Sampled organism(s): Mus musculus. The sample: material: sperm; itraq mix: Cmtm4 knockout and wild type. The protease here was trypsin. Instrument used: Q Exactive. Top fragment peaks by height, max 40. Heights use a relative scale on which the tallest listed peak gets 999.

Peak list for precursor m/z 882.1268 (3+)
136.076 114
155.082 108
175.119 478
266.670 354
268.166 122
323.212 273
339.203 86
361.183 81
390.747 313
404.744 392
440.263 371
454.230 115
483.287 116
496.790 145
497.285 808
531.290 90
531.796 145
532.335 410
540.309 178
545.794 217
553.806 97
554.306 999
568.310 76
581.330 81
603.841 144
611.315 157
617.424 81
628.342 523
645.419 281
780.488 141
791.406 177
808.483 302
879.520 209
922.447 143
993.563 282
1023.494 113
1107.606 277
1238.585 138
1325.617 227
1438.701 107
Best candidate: (itraq4)-K(itraq4)DLYANNVLSGGTTMYPGIADR
Probability: 0.99
Matched intensity: 88%
Cleavages seen: 16 of 21
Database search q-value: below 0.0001
Residues whose order the peaks leave open: K1-D2, G11-T13, G18-I19, A20-D21
Annotated peaks:
136.076 114 immonium Y
155.082 108 internal PG
175.119 478 y1
266.670 354 b2++
268.166 122 internal PGI
323.212 273 b3++
339.203 86 internal PGIA
361.183 81 y3
390.747 313 n/a
404.744 392 b4++
440.263 371 b5++
454.230 115 internal PGIAD
483.287 116 n/a
496.790 145 n/a
497.285 808 b6++
531.290 90 y5
531.796 145 n/a
532.335 410 b2
540.309 178 n/a
545.794 217 b7-NH3++
553.806 97 n/a
554.306 999 b7++
568.310 76 n/a
581.330 81 n/a
603.841 144 b8++
611.315 157 y6-NH3
617.424 81 a3
628.342 523 y6
645.419 281 b3
780.488 141 a4
791.406 177 y7
808.483 302 b4
879.520 209 b5
922.447 143 y8
993.563 282 b6
1023.494 113 y9
1107.606 277 b7
1238.585 138 y12
1325.617 227 y13
1438.701 107 y14